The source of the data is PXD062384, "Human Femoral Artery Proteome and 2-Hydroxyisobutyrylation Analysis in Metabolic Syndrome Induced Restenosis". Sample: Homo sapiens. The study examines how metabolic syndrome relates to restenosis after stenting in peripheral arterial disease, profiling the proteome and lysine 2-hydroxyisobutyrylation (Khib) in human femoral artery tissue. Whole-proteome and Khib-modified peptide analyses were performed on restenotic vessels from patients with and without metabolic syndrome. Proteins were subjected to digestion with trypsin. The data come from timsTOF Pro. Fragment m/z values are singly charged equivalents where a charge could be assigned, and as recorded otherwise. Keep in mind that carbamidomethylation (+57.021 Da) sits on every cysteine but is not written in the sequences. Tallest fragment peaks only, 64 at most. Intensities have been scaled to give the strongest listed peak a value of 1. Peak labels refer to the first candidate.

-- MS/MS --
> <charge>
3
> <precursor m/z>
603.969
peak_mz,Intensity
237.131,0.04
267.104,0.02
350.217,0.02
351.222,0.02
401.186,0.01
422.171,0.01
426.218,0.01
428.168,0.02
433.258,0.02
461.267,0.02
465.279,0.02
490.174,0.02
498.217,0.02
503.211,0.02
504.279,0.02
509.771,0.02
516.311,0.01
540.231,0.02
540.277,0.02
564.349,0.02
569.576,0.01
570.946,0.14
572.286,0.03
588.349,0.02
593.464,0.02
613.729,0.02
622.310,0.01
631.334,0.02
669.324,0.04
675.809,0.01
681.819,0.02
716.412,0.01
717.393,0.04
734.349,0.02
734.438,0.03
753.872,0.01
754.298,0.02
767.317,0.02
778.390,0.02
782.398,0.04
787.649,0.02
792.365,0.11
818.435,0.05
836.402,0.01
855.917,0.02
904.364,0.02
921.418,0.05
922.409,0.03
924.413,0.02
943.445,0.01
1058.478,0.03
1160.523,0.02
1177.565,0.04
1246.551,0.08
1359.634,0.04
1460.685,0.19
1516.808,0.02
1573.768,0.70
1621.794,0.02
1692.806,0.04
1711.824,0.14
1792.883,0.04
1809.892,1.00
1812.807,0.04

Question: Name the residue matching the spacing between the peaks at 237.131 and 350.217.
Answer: That is a gap of 113.086, so it matches leucine or isoleucine (L/I) (residue mass 113.084).

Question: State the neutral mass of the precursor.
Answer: Subtract 1.00728 from the m/z and multiply the result by 3: 1808.885 Da.

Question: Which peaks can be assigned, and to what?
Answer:
- y4, 504.279
- y7 +CAG, 792.365
- y8 +E, 921.418
- y9 +H, 1058.478
- y11 +ST, 1246.551
- y12 +L, 1359.634
- y13 +T, 1460.685
- y14 +I, 1573.768
- y15++ +H, 855.917
- y15+++, 570.946
- b2 +VH, 237.131
- b3 +I, 350.217
- b5 +TL, 564.349
- b9++, 509.771
- b14++, 753.872
- y14-H2O++, 778.390
- y15-H2O, 1692.806
- b4-H2O, 433.258
- prec, 1809.892

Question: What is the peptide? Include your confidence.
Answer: VHITLSTHECAGLSER
Chance of being right: 0.99